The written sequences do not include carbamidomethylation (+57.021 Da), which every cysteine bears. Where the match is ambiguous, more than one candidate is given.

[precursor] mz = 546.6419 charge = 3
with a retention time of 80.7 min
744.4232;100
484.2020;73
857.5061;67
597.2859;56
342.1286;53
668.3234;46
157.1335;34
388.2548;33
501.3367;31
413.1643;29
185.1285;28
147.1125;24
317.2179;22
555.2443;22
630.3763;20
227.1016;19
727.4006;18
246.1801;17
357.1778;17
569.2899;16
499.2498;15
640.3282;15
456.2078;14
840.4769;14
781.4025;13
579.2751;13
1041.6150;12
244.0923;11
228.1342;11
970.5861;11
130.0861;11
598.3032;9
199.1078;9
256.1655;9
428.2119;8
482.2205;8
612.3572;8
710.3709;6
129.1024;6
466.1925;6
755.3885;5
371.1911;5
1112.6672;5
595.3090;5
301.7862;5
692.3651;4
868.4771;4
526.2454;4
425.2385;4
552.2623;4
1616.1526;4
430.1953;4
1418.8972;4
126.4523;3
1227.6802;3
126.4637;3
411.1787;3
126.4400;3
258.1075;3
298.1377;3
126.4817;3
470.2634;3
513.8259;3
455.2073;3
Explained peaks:
m/z 129.1024: y_1-H2O
m/z 130.0861: y_1-NH3
m/z 147.1125: y_1
m/z 157.1335: a_2
m/z 185.1285: b_2
m/z 199.1078: int. PE-CO
m/z 227.1016: int. PE
m/z 228.1342: int. LN
m/z 244.0923: int. NE
m/z 246.1801: y_2
m/z 256.1655: int. AAI
m/z 258.1075: int. DAA
m/z 298.1377: int. APE
m/z 317.2179: y_3
m/z 342.1286: int. PED
m/z 357.1778: int. LNE
m/z 371.1911: int. DAAI
m/z 388.2548: y_4
m/z 413.1643: int. APED
m/z 428.2119: int. NELA
m/z 484.2020: int. PEDAA
m/z 501.3367: y_5
m/z 526.2454: b_5
m/z 569.2899: a_6
m/z 579.2751: b_6-H2O
m/z 597.2859: b_6
m/z 630.3763: y_6
m/z 640.3282: a_7
m/z 668.3234: b_7
m/z 727.4006: y_14++
m/z 744.4232: y_7
m/z 781.4025: b_8
m/z 840.4769: y_8-NH3
m/z 857.5061: y_8
m/z 970.5861: y_9
m/z 1041.6150: y_10
m/z 1112.6672: y_11
m/z 1227.6802: y_12
Rank 1: IAPEDAAILNELAAVK
Assignment confidence: 0.99
Modifications: none | Calculated monoisotopic mass: 1636.9036 Da | Share of listed intensity explained: 85% | Bonds covered: 13 of 15 | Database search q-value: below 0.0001 | Species: Sordaria macrospora | Precursor neutral mass: 1636.904 Da | Residues the ladder does not order: I1-A2, P3-E4

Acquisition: The sample was taken from Sordaria macrospora. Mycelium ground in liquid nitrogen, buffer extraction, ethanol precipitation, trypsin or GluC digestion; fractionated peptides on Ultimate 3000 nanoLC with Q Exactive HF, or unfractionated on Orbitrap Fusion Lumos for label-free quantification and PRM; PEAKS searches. Sample conditions: strain: R19027 (wild type); genotype: wild type; genome: PRJNA391581; material: mycelium; time: 7 days; medium: BMM liquid medium; method: trypsin digestion, pH 8. The enzyme used for digestion was trypsin.